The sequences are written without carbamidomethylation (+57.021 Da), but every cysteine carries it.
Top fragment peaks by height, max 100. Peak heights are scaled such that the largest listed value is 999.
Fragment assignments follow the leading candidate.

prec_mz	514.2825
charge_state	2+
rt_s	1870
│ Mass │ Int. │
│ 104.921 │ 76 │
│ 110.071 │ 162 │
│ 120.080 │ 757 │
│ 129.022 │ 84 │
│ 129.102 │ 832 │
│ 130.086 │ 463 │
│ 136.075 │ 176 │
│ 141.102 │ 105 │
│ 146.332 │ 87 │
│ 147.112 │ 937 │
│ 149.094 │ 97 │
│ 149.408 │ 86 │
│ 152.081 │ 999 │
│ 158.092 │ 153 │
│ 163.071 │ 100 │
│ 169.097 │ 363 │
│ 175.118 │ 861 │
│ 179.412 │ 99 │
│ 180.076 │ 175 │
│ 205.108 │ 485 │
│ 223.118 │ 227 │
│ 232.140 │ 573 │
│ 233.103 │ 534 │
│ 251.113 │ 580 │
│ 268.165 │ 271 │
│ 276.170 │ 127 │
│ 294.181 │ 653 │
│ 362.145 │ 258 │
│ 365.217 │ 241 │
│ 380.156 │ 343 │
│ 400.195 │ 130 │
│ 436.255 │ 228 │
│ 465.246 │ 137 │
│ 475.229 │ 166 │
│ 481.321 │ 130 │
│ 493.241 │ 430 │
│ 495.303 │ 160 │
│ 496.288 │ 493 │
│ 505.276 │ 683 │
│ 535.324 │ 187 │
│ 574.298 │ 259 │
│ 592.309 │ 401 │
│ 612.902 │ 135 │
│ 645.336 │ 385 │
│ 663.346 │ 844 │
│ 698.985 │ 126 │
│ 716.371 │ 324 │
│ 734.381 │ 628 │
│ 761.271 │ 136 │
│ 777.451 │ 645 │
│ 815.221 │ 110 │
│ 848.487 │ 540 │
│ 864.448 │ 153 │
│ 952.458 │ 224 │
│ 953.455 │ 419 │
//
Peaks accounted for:
ion	m/z
y1	147.112
y2	294.181
y3	365.217
y4	436.255
y5	535.324
y5++	268.165
y7	777.451
y8	848.487
b1	180.076
b2	251.113
b3	380.156
b4	493.241
b5	592.309
b6	663.346
b7	734.381
y1-H2O	129.102
y1-NH3	130.086
y2-H2O	276.170
b2-H2O	233.103
b3-H2O	362.145
b4-H2O	475.229
b5-H2O	574.298
b6-H2O	645.336
b7-H2O	716.371
a1	152.081
a2	223.118
a4	465.246
prec-H2O++	505.276
Imm-H	110.071
Imm-F	120.080
ID: [+42.0106]-HAEIVAAFK
Certainty: 0.90
Mods: acetylation on the N-terminus
Chemical formula: C48H74N12O13
Precursor mass error: +0.6 ppm
Share of listed intensity explained: 71%
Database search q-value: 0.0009
Organism: Flavobacterium johnsoniae
Neutral mass: 1026.550 Da
Stretches of unproven order: none

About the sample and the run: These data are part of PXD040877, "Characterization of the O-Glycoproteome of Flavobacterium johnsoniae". The biological source of the sample is Flavobacterium johnsoniae UW101. Experimental condition: strain: UW101; extract: SDS-PAGE gel bands, trypsin digest. Cleavage enzyme: trypsin. Instrument of acquisition: Orbitrap Fusion Lumos.